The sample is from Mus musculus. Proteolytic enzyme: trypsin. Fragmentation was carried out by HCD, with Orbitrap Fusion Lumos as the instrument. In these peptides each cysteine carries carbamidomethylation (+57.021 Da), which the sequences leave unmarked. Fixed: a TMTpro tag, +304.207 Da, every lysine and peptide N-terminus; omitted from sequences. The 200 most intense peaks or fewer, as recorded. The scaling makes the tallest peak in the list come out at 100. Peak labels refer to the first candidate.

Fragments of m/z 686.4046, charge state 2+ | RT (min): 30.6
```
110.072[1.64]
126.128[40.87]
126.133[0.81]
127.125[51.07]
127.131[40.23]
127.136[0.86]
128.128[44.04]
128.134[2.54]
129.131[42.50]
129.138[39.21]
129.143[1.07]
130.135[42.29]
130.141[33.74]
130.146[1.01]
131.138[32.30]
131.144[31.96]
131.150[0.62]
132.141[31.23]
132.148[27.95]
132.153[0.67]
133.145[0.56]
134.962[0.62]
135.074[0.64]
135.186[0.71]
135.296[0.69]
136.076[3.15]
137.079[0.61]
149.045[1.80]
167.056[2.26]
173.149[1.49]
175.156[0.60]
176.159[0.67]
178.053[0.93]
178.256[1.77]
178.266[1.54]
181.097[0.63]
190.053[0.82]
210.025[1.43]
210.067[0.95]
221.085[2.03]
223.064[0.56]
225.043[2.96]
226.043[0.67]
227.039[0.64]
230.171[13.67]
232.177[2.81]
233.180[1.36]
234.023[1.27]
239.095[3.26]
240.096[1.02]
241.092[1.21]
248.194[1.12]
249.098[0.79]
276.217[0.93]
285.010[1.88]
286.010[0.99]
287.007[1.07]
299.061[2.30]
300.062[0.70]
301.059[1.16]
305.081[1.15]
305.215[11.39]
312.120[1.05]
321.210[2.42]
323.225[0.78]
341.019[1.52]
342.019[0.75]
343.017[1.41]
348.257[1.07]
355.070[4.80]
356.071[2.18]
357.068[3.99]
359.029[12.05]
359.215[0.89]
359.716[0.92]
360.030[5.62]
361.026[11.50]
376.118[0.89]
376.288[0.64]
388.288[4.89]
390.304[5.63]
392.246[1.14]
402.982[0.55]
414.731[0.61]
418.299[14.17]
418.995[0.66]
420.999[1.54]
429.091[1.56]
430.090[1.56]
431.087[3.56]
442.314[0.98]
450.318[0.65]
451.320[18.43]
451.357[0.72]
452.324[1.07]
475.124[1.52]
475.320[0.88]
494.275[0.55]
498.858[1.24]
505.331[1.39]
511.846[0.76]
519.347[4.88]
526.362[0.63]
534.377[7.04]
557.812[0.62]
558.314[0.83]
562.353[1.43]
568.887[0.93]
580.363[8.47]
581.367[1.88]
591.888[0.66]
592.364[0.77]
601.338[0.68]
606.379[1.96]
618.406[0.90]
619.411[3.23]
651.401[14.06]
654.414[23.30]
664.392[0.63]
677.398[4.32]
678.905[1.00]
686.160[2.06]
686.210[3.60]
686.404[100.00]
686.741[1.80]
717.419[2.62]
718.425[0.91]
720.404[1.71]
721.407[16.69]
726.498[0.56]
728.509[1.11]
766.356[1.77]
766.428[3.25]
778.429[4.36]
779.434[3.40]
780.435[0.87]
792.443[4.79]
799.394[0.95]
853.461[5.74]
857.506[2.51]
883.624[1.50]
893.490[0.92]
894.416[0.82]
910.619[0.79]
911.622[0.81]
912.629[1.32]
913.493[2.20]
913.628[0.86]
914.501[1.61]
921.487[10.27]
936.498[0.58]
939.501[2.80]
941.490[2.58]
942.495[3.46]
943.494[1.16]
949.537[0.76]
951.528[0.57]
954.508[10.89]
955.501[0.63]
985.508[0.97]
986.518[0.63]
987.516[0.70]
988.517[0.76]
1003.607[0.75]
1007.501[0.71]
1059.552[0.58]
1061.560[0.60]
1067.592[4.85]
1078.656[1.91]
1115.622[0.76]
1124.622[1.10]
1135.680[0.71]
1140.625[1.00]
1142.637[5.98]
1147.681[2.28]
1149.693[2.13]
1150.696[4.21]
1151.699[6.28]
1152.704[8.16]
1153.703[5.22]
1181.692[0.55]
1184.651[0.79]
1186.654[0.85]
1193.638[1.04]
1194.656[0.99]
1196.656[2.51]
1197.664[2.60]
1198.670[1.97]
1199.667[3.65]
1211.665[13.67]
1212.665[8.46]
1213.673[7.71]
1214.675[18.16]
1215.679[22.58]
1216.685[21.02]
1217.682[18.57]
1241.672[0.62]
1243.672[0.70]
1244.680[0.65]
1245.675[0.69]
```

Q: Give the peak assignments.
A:
precursor++ 686.404
reporter 127.125
reporter 128.128
reporter 129.131
reporter 130.135
reporter 126.128
reporter 127.131
reporter 129.138
reporter 130.141
reporter 131.138
reporter 131.144
reporter 132.141
reporter 132.148
y1+ 451.320
b4+ 721.407
b1+ 418.299
y3+ 651.401
tag ion 305.215
y6+ 954.508
b6+ 921.487
y2+ 580.363
y5+ 853.461
a1+ 390.304
b2+ 519.347
b5+ 792.443
precursor-H2O++ 677.398
y4+ 766.428
reporter 128.134
b3+ 606.379
y2+ isotope 581.367
y2-H2O+ 562.353
reporter 129.143
y1+ isotope 452.324
reporter 130.146
a6+ 893.490
reporter 127.136
reporter 126.133
reporter 132.153
reporter 131.150
y6-H2O+ 936.498
reporter 133.145

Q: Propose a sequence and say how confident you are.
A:
- LTSDAEK, probability 99%
Likely interfering peptide: SLSEGYPTAQHEK/3 at m/z 685.71, with b2+ 505.331, b3+ 592.364, y3+ 717.419, b5+ 778.429, b6+ 941.490